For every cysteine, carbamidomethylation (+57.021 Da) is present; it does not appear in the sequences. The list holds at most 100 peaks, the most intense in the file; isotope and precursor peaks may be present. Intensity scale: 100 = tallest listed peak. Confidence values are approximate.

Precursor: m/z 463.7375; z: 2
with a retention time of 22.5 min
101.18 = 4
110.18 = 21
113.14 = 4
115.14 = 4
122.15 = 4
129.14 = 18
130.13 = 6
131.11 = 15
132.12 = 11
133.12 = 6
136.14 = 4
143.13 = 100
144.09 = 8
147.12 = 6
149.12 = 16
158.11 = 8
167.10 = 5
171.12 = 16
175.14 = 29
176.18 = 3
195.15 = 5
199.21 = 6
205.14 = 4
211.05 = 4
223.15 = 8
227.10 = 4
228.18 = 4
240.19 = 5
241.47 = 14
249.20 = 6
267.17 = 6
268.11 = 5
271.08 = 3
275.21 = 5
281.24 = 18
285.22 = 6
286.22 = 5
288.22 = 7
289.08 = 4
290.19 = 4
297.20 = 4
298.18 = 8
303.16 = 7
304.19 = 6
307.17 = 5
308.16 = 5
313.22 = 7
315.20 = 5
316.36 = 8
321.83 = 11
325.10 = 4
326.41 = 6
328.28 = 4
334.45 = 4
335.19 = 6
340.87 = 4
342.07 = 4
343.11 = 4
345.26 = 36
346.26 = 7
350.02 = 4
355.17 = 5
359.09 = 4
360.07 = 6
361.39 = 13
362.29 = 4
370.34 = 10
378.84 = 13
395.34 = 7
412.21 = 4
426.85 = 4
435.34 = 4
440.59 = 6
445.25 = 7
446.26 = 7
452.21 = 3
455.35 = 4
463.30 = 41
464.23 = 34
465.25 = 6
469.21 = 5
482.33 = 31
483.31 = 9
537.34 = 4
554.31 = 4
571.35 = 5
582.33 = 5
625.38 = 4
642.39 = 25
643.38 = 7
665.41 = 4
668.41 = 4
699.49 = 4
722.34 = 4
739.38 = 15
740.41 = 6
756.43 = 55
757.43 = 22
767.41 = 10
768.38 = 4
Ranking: {"GINCHGIR": "99%"}
Modifications: only the fixed ones | Chemical formula: C37H63N15O11S | Theoretical neutral mass: 925.4552 Da | Precursor mass error: +5.6 ppm | Explained intensity: 45% | Bond coverage: 6 of 7 | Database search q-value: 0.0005 | Protein match: Aldehyde dehydrogenase domain-containing protein (Tb08.6H23.40, Q57U66) | Observed mass: 925.460 Da | Residues the ladder does not order: G1-I2
Interpreted peaks: 175.14 = y1, 288.22 = y2, 345.26 = y3, 482.33 = y4, 642.39 = y5, 321.83 = y5++, 756.43 = y6, 378.84 = y6++, 171.12 = b2, 285.22 = b3, 445.25 = b4, 582.33 = b5, 158.11 = y1-NH3, 328.28 = y3-NH3, 739.38 = y6-NH3, 267.17 = b3-H2O, 143.13 = a2, 110.18 = imm. H, 483.31 = y4 iso1, 643.38 = y5 iso1, 740.41 = y6-NH3 iso1, 757.43 = y6 iso1

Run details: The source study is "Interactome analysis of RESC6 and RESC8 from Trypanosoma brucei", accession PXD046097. Sample: Trypanosoma brucei. Sample details: strain: procyclic form 29-13; material: mitochondrial extract; extract: streptavidin pulldown of biotinylated proteins; genotype: RESC8-TurboID, RESC14 RNAi. Proteolysis: trypsin. These are HCD spectra acquired on Orbitrap Fusion Lumos. MS2 resolution: low (0.5 m/z tolerance).